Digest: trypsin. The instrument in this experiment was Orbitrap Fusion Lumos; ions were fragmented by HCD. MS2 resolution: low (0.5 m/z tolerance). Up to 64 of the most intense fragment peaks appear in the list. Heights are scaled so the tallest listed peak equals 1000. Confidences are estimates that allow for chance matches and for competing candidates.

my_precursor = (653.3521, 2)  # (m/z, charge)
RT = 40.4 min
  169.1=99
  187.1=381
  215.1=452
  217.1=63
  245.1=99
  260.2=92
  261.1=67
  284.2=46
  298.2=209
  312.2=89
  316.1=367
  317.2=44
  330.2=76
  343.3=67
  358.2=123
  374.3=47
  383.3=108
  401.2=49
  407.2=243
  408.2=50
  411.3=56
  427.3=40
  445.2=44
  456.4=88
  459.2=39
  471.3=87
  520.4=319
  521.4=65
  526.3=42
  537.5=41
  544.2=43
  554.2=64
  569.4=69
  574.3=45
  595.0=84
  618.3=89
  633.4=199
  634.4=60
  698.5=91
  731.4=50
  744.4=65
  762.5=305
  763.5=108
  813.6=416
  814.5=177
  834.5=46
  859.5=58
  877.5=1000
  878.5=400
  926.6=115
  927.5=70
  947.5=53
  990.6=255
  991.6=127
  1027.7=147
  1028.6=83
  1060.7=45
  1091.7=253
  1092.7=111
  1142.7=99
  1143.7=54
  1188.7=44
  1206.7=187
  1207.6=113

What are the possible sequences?
VDTLDEILM(ox)IK - 0.99

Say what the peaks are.
y2 (260.2), y3 (407.2), y4 (520.4), y5 (633.4), y6 (762.5), y7 (877.5), y8 (990.6), y9 (1091.7), y10 (1206.7), b2 (215.1), b3 (316.1), b5 (544.2), y6-H2O (744.4), y7-H2O (859.5), y10-H2O (1188.7), y10-H2O^2 (595.0), b3-H2O (298.2), b4-H2O (411.3), b5-H2O (526.3), a2 (187.1), a4 (401.2), y3 13C (408.2), y4 13C (521.4), y5 13C (634.4), y6 13C (763.5), y7 13C (878.5), y8 13C (991.6), y9 13C (1092.7), y10 13C (1207.6)

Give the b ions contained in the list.
b2, b3 and b5.